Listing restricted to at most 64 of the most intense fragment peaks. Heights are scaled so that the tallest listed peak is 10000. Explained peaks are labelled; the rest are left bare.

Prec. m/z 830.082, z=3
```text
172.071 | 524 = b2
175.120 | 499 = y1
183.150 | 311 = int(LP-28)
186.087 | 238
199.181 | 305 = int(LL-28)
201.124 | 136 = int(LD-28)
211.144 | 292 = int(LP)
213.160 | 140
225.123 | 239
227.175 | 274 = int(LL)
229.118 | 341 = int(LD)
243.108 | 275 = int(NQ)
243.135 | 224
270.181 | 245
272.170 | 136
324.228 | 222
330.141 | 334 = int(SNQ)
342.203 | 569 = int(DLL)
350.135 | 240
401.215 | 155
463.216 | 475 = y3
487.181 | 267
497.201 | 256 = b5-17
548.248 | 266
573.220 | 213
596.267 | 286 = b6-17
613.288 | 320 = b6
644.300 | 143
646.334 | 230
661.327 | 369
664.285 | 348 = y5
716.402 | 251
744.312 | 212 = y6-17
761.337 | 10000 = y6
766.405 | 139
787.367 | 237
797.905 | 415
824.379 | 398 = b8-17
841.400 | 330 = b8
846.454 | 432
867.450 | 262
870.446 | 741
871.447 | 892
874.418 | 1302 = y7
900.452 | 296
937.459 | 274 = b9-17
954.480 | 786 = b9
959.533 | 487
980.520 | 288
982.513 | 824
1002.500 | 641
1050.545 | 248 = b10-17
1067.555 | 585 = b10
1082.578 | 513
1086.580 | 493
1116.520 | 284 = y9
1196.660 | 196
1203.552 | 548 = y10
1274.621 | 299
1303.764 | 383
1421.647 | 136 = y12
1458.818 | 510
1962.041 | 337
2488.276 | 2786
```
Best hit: GNLDNVDLLIFASNQLPSNC[Carbamidomethyl]QR
How sure: 99%
Other possibilities: none in contention
Calculated mass: 2487.2176 Da | Intensity explained: 58% | Bond coverage: 12 of 21 | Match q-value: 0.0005

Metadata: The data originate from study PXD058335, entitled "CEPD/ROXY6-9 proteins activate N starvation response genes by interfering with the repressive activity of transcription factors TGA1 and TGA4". Organism of origin: Arabidopsis thaliana. Sample conditions: strain: Col-0; material: root; treatment: biotin 150 µM, 1 h; extract: streptavidin pull-down of biotinylated proteins. The peptides come from proteins digested with trypsin. Run on Q Exactive HF. These are deconvoluted peaks, so an ion of higher charge, the precursor included, can appear at its 1+ m/z.